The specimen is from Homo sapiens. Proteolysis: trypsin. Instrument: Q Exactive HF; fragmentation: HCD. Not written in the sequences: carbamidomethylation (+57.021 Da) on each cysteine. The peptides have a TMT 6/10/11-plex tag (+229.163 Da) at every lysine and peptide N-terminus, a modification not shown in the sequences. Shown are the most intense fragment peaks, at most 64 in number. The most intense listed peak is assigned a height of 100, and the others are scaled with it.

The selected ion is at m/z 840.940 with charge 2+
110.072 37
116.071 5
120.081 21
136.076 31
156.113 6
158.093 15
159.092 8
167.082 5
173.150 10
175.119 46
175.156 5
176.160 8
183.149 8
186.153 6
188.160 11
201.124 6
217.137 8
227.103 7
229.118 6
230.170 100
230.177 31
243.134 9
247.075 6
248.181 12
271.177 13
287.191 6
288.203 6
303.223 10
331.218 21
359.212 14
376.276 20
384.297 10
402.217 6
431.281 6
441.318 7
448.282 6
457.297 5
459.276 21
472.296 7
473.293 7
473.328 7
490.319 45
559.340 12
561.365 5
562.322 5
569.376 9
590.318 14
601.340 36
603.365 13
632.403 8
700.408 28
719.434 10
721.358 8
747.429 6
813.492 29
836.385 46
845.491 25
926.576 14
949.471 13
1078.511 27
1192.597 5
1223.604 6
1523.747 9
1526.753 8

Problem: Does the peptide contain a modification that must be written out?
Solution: No modification to report.

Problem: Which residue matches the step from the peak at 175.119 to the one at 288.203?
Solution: Spacing 113.084 -> leucine or isoleucine (L/I), residue mass 113.084.

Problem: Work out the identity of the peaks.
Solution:
158.093 → y(1)-NH3
175.119 → y(1)
230.170 → whole tag
271.177 → y(2)-NH3
288.203 → y(2)
303.223 → a(1)
331.218 → b(1)
402.217 → y(3)-NH3
431.281 → a(2)
459.276 → b(2)
562.322 → a(3)
590.318 → b(3)
603.365 → y(5)
721.358 → b(4)
836.385 → b(5)
845.491 → y(7)
949.471 → b(6)
1078.511 → b(7)

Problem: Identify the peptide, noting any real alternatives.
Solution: TQMMDLELAMLR
ID confidence: near certain
Close rivals: none

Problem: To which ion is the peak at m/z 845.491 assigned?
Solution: What appears at m/z 845.491 is y(7), namely the last 7 residues (LELAMLR), charge 1+.